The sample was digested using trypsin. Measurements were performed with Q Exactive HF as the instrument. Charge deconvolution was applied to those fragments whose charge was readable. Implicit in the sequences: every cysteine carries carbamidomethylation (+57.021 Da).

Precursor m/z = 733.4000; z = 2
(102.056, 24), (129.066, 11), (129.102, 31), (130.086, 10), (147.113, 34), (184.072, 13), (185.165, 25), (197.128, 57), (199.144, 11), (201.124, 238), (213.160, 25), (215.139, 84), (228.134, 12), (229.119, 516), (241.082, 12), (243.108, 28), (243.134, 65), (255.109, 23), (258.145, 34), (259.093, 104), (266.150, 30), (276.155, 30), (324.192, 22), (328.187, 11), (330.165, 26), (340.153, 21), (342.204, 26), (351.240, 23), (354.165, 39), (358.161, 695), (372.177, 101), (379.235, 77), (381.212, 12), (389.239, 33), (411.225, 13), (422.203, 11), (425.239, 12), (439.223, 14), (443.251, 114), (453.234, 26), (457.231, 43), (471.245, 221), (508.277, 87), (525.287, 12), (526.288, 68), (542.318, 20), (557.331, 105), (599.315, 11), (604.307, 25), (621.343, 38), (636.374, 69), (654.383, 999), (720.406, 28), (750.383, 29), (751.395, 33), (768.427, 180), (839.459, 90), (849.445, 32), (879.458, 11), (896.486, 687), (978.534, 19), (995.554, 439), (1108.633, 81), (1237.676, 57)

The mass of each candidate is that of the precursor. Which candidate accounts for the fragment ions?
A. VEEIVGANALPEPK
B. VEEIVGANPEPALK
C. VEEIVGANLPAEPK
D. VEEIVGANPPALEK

The peptide is VEEIVGANPPALEK (D). Counting the matched b and y ions gives 11 for A, 12 for B, 11 for C and 14 for D.

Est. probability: 0.99
Explained peaks: imm(E) (102.056); internal-GA (129.066); y1-H2O+ (129.102); y1-NH3+ (130.086); y1+ (147.113); internal-IV-CO (185.165); a2+ (201.124); internal-IV (213.160); internal-EI-CO (215.139); internal-VGA (228.134); b2+ (229.119); internal-EE-H2O (241.082); internal-GAN (243.108); internal-EI (243.134); y2-H2O+ (258.145); internal-EE (259.093); internal-PPA (266.150); y2+ (276.155); internal-EIV-H2O (324.192); a3+ (330.165); b3-H2O+ (340.153); internal-EIV (342.204); internal-EEI-H2O (354.165); b3+ (358.161); internal-EEI (372.177); internal-PPAL (379.235); y3+ (389.239); y8-H2O++ (411.225); y4-NH3+ (443.251); b4-H2O+ (453.234); b4+ (471.245); internal-PPALE (508.277); y5+ (557.331); y6-H2O+ (636.374); y6+ (654.383); y7-NH3+ (751.395); y7+ (768.427); y8+ (839.459); y9-NH3+ (879.458); y9+ (896.486); y10-NH3+ (978.534); y10+ (995.554); y11+ (1108.633); y12+ (1237.676)